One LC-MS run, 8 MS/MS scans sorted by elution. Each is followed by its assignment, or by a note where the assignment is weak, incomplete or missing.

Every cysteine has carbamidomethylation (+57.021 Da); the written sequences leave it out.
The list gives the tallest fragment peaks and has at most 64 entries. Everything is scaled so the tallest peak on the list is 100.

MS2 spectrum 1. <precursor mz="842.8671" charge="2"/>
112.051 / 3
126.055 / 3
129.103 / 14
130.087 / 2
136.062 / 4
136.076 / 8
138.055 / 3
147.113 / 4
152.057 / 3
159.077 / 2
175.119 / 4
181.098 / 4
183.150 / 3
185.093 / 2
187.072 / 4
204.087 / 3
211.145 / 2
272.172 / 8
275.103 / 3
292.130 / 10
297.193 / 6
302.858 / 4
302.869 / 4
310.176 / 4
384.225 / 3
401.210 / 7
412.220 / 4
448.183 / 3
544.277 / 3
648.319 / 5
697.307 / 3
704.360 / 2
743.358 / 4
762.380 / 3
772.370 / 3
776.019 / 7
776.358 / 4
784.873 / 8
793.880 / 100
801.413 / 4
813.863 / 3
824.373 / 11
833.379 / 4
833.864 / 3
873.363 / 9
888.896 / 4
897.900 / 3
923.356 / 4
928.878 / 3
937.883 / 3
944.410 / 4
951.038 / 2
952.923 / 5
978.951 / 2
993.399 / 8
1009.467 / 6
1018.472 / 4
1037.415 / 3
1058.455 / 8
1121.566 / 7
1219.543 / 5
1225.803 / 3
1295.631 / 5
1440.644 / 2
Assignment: YQSSPAKPDS[Phospho]SFYK (strong)
Elemental formula: C73H106N17O27P | Backbone bonds with an ion: 6 of 13 | Protein's organism: Homo sapiens
Identified fragments:
precursor-H3PO4 2+: 793.880
y1-H2O: 129.103
b2: 292.130
imm Y: 136.076
y10-H3PO4: 1121.566
internal PAK: 297.193
y12-H3PO4 2+: 648.319
y10: 1219.543
y12-H3PO4: 1295.631
y7: 923.356
y1: 147.113
y2: 310.176
internal AKPD: 412.220
y12 2+: 697.307
precursor-H2O 2+: 833.864
b7: 762.380
b4-H2O: 448.183
internal SPAK: 384.225
b2-NH3: 275.103
y4: 544.277
y1-NH3: 130.087
internal SP: 185.093
b13-H3PO4: 1440.644

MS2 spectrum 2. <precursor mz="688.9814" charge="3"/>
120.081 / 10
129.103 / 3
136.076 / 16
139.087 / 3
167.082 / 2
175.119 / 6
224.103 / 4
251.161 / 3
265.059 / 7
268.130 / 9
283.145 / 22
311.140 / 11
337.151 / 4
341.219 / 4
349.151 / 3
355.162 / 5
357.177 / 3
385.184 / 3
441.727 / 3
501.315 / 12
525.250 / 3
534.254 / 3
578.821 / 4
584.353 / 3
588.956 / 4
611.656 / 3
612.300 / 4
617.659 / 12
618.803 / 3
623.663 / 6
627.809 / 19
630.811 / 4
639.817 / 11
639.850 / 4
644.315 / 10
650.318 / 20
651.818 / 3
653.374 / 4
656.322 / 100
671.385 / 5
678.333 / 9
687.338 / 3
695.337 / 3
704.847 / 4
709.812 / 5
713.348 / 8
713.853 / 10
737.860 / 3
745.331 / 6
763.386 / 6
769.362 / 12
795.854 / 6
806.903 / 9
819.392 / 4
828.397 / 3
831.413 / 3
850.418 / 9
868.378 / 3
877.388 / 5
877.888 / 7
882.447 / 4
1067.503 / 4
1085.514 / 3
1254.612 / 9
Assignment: S[Phospho]PTSSVATPSSTIST[Phospho]PTKR (strong); S[Phospho]PTSSVATPSSTIS[Phospho]TPTKR (very weak)
Elemental formula: C79H139N23O37P2 | Backbone bonds with an ion: 11 of 18 | Protein's organism: Homo sapiens
Identified fragments for the first candidate:
precursor-H3PO4 3+: 656.322
y11 2+: 627.809
y6: 769.362
y4: 501.315
y13 2+: 713.853
y12 2+: 678.333
y15 2+: 806.903
y16 2+: 850.418
y11: 1254.612
b3-H3PO4: 268.130
b8-H3PO4: 713.348
b2: 265.059
y1: 175.119
y14 2+: 763.386
b4-H3PO4: 355.162
y6-H3PO4: 671.385
y11-H3PO4 2+: 578.821
y13-H2O 2+: 704.847
b7-H3PO4: 612.300
y7: 882.447
y11-H2O 2+: 618.803
b12-H3PO4: 1085.514
y6 2+: 385.184
y5-H3PO4: 584.353
y7 2+: 441.727
internal ATPS: 357.177
y4 2+: 251.161
b2-H3PO4: 167.082

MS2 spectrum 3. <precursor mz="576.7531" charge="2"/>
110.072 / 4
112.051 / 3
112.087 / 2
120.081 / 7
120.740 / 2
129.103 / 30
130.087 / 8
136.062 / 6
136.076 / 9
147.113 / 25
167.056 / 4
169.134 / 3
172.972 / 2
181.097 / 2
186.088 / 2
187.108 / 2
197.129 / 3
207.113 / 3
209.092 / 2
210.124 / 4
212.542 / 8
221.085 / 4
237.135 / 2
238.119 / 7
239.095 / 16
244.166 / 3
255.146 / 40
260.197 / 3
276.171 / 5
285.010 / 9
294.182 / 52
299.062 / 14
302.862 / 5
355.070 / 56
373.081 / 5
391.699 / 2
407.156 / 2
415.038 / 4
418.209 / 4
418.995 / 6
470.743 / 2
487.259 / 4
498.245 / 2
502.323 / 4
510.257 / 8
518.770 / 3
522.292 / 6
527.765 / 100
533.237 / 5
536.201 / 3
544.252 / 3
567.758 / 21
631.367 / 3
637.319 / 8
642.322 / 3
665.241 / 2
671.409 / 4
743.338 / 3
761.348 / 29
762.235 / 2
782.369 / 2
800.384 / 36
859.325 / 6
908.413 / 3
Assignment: S[Phospho]GKYDLDFK (strong)
Elemental formula: C49H74N11O19P | Backbone bonds with an ion: 5 of 8 | Protein's organism: Homo sapiens
Identified fragments:
precursor-H3PO4 2+: 527.765
y2: 294.182
b3-H3PO4: 255.146
y6: 800.384
y1-H2O: 129.103
b7-H3PO4: 761.348
y1: 147.113
imm Y: 136.076
y1-NH3: 130.087
y5: 637.319
imm F: 120.081
y4: 522.292
b7: 859.325
b5-H3PO4: 533.237
y2-H2O: 276.171
b4-H3PO4: 418.209
b8-H3PO4: 908.413
y6-H2O: 782.369

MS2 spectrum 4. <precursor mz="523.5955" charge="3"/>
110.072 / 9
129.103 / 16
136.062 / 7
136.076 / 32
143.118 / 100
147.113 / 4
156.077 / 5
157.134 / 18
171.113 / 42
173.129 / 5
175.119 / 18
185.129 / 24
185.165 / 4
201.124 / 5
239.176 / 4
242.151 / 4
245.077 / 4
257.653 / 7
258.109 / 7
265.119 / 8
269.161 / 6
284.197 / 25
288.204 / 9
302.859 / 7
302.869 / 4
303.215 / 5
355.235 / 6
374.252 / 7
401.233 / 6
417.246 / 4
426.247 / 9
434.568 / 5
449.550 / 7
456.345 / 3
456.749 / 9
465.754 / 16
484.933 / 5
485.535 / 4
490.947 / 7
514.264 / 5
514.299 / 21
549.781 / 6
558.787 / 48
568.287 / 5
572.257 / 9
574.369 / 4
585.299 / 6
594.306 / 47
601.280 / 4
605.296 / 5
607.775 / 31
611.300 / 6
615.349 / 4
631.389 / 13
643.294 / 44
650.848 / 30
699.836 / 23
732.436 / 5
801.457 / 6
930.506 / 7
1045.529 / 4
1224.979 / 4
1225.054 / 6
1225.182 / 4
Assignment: GILAADES[Phospho]TGSIAKR (strong)
Elemental formula: C62H110N19O26P | Backbone bonds with an ion: 10 of 14 | Protein's organism: Homo sapiens
Identified fragments:
a2: 143.118
y11-H3PO4 2+: 558.787
y12-H3PO4 2+: 594.306
y12 2+: 643.294
b2: 171.113
y11 2+: 607.775
y13-H3PO4 2+: 650.848
b3: 284.197
internal LA: 185.129
y13 2+: 699.836
internal LA-CO: 157.134
y1: 175.119
y9-H3PO4 2+: 465.754
y6: 631.389
y10 2+: 572.257
y3: 374.252
internal AAD: 258.109
y9-H3PO4: 930.506
y8-H3PO4: 801.457
y8-H3PO4 2+: 401.233
b4: 355.235
y2: 303.215
internal SI-CO: 173.129
y7: 732.436
internal SI: 201.124
y5: 574.369
y10-H3PO4: 1045.529
internal DE: 245.077

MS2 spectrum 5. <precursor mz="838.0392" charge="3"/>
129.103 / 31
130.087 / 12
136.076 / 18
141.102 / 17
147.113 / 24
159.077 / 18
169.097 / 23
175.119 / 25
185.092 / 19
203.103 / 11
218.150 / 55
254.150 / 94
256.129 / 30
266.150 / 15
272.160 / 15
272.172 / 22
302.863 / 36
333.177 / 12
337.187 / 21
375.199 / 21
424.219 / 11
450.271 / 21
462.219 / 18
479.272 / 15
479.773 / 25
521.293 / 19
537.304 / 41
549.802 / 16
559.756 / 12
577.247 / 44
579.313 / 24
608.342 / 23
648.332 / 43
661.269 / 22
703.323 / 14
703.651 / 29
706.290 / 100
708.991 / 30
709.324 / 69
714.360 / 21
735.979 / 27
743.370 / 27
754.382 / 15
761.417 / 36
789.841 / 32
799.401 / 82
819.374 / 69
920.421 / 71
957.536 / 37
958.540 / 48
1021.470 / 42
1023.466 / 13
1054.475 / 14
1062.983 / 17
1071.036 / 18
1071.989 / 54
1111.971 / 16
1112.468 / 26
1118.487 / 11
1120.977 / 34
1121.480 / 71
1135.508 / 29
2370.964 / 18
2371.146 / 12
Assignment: GTLPPAALES[Phospho]SDSANTTIEDEDAK (very weak); GTLPPAALESS[Phospho]DSANTTIEDEDAK (very weak); GTLPPAALESSDS[Phospho]ANTTIEDEDAK (very weak)
Protein's organism: Homo sapiens
Identified fragments for the first candidate:
y6: 706.290
b3-H2O: 254.150
y21 2+ iso1: 1121.480
y8: 920.421
y7: 819.374
y2: 218.150
y21-H3PO4 2+: 1071.989
y5: 577.247
y9: 1021.470
b6: 537.304
y21 2+: 1120.977
y1-H2O: 129.103
y10: 1135.508
y21-NH3 2+: 1112.468
internal PPAALE: 579.313
y1: 147.113
b7: 608.342
internal PA: 169.097
internal PPAA: 337.187
internal PPAAL: 450.271
internal TT-H2O: 185.092
b2: 159.077
y4: 462.219
internal PA-CO: 141.102
y21-H2O 2+: 1111.971
internal PPA: 266.150
b3: 272.160
y20-H3PO4 2+: 1023.466
y1-NH3: 130.087
y3: 333.177
y10-NH3: 1118.487
internal TT: 203.103

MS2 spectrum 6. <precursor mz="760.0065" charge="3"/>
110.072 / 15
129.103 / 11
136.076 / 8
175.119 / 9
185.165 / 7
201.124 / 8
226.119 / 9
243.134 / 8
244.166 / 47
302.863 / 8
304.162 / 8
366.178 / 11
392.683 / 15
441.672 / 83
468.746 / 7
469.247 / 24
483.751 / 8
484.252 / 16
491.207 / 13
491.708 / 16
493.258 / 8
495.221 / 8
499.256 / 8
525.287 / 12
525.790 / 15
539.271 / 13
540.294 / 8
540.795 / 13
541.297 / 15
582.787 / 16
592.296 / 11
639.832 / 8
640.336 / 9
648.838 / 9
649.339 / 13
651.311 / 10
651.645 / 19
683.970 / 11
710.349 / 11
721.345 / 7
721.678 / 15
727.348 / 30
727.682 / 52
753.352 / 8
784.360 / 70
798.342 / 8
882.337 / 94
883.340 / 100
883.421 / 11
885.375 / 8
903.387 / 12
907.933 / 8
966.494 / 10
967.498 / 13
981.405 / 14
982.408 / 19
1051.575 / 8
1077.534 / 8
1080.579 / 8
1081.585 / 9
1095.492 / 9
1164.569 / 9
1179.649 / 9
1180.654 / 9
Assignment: DLHESSFSLSGS[Phospho]QIDDHVPK (strong)
Elemental formula: C94H145N26O38P | Backbone bonds with an ion: 6 of 19 | Protein's organism: Homo sapiens
Identified fragments:
precursor-H3PO4 3+ iso1: 727.682
y2: 244.166
precursor-H3PO4 3+: 727.348
y11-H3PO4 2+: 582.787
imm H: 110.072
y10-H3PO4 2+: 539.271
b8: 903.387
y1-H2O: 129.103
b3: 366.178
y18 3+: 683.970
y6: 710.349
y11-H3PO4: 1164.569
b8-H2O: 885.375
b7-H2O: 798.342
b4: 495.221
a2: 201.124
y17-H3PO4 2+: 907.933
y10-H3PO4: 1077.534

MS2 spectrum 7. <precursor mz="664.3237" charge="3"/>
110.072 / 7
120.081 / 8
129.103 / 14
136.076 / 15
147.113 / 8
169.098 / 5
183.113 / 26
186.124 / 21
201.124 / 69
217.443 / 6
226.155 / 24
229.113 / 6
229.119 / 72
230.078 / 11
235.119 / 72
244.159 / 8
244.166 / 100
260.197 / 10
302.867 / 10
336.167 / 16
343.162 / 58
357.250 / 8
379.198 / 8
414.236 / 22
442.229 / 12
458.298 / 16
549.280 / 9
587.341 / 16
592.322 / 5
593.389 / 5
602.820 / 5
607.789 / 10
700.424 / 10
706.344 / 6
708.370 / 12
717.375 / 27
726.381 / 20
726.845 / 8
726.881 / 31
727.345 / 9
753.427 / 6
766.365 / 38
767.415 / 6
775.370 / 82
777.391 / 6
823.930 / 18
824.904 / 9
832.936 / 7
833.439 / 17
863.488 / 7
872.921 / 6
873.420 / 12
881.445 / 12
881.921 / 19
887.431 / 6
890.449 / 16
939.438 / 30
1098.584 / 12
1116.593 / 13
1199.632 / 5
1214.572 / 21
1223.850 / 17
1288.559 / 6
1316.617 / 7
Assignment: LDNVPHTPSS[Phospho]YIETLPK (weak); LDNVPHTPS[Phospho]SYIETLPK (weak)
Protein's organism: Homo sapiens
Identified fragments for the first candidate:
y2: 244.166
y13 2+: 775.370
b2: 229.119
internal PH: 235.119
a2: 201.124
b3: 343.162
y13-H2O 2+: 766.365
y13-H3PO4 2+ iso1: 726.881
y16 2+: 939.438
y2-H2O: 226.155
a4: 414.236
y10: 1214.572
y13-H3PO4 2+: 726.381
y15 2+: 881.921
y4: 458.298
internal PHT: 336.167
y5: 587.341
y16-H3PO4 2+: 890.449
imm Y: 136.076
y1-H2O: 129.103
y10-H3PO4: 1116.593
y15-NH3 2+: 873.420
b4: 442.229
internal DN: 230.078
y6: 700.424
y10 2+: 607.789
y14 2+: 824.904
y12 2+ iso1: 727.345
y3: 357.250
y12 2+: 726.845
y1: 147.113
y7: 863.488
y15-H3PO4 2+: 832.936
imm H: 110.072
b7: 777.391
y15-H2O 2+: 872.921

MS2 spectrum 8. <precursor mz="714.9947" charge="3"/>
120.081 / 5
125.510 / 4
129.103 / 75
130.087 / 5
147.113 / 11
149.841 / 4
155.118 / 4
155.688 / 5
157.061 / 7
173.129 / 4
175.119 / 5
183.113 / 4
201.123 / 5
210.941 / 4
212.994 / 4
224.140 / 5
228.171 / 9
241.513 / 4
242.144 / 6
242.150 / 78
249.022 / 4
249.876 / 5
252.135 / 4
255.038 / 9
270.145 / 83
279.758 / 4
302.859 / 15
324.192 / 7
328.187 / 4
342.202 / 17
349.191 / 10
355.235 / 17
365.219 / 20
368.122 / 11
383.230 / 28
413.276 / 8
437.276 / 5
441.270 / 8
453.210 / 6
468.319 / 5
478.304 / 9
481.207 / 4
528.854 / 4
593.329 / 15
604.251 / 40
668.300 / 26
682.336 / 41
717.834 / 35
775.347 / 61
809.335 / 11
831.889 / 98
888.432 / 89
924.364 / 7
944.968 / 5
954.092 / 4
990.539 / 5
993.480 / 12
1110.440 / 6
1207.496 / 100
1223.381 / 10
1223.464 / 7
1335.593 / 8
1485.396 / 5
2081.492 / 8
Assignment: SS[Phospho]ILLDVKPWDDETDMAK (weak); S[Phospho]SILLDVKPWDDETDMAK (weak)
Protein's organism: Homo sapiens
Identified fragments for the first candidate:
y10: 1207.496
y14 2+: 831.889
y15 2+: 888.432
b3-H3PO4: 270.145
y1-H2O: 129.103
y13 2+: 775.347
precursor-H3PO4 3+: 682.336
y10 2+: 604.251
y12 2+: 717.834
b4-H3PO4: 383.230
y11 2+: 668.300
internal LLD: 342.202
b3: 368.122
y7: 809.335
y1: 147.113
y3: 349.191
b2: 255.038
internal VK: 228.171
internal LLDV: 441.270
y11: 1335.593
y8: 924.364
b2-H3PO4: 157.061
a4: 453.210
y9: 1110.440
y2-NH3: 201.123
y16 2+: 944.968
y1-NH3: 130.087
internal LDV: 328.187
b4: 481.207

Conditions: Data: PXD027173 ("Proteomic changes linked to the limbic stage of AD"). The sample originates from Homo sapiens. Sample conditions: material: brain tissue, entorhinal cortex; clinical group: Alzheimer's disease (Braak stage III-IV); extract: Fe(III)-IMAC phosphopeptide enrichment. Enzyme used for proteolysis: trypsin. The spectra come from Q Exactive HF, and fragmentation was by HCD.